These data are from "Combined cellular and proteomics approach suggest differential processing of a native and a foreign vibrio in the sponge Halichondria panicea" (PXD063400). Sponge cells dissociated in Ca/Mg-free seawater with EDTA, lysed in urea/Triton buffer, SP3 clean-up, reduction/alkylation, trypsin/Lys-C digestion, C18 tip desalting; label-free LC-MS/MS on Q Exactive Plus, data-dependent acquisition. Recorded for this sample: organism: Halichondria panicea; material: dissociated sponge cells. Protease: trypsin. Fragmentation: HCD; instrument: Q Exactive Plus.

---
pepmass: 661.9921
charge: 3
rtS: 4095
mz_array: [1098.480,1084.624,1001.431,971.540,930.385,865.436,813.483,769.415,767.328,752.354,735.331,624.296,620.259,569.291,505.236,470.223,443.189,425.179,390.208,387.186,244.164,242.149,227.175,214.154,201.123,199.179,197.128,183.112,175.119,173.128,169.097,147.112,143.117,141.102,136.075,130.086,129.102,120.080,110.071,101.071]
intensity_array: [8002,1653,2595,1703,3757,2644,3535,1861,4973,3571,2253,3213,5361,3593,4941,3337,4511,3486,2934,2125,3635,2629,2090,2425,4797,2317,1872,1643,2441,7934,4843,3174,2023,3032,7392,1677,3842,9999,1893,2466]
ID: TVTN(deam)AVVTVPAYFN(deam)DSQR
Certainty: 0.95
Mods: deamidation on N4 and deamidation on N14
Elemental formula: C87H134N22O31
Calculated monoisotopic mass: 1982.9585 Da
Mass error: -2.0 ppm
Explained intensity: 63%
Bonds covered: 9 of 17
Observed mass: 1982.954 Da
Residues the ladder does not order: T1-V2, T3-V9, S16-Q17
Explained peaks: 101.071 [Q immonium] | 120.080 [F immonium] | 136.075 [Y immonium] | 141.102 [internal PA-CO] | 169.097 [internal PA] | 173.128 [a2] | 175.119 [y1] | 183.112 [b2-H2O] | 197.128 [internal VP] | 201.123 [b2] | 387.186 [internal VTN(deam)A] | 390.208 [y3] | 470.223 [b5-H2O] | 505.236 [y4] | 569.291 [b6-H2O] | 620.259 [y5] | 767.328 [y6] | 769.415 [b8-H2O] | 930.385 [y7] | 1001.431 [y8] | 1098.480 [y9]